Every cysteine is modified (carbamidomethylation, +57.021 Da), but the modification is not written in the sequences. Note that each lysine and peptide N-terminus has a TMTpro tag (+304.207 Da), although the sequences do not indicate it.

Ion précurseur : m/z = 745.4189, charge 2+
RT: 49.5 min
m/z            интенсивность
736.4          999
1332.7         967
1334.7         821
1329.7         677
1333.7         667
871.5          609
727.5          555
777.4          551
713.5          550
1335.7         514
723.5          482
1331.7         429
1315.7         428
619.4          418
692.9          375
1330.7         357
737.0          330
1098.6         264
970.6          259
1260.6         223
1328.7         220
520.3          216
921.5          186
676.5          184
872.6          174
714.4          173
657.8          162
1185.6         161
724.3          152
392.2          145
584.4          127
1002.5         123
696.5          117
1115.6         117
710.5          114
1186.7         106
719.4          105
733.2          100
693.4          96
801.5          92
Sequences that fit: {"SQVGTPGALAER": "99%"}
Mods: only the fixed ones | Theoretical neutral mass: 1488.8221 Da | Precursor mass error: +0.8 ppm | Intensity explained: 41% | Bonds covered: 9 of 11 | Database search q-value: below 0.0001 | Organism: Streptomyces formicae | Neutral mass: 1488.823 Da
Labelled peaks: 713.5 -> y7, 871.5 -> y9, 970.6 -> y10, 1098.6 -> y11, 392.2 -> b1, 520.3 -> b2, 619.4 -> b3, 676.5 -> b4, 777.4 -> b5, 1002.5 -> b8, 1115.6 -> b9, 1186.7 -> b10, 1315.7 -> b11, 696.5 -> y7-NH3, 736.4 -> parent-H2O²⁺, 714.4 -> y7 13C, 872.6 -> y9 13C

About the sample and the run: Source organism: Streptomyces formicae. Sample details: material: whole-cell biomass; medium: SFM agar; time: 5 days growth. Enzyme: trypsin. For these measurements the instrument was Orbitrap Eclipse and fragmentation was done by CID. Fragment m/z values are accurate only to about 0.5.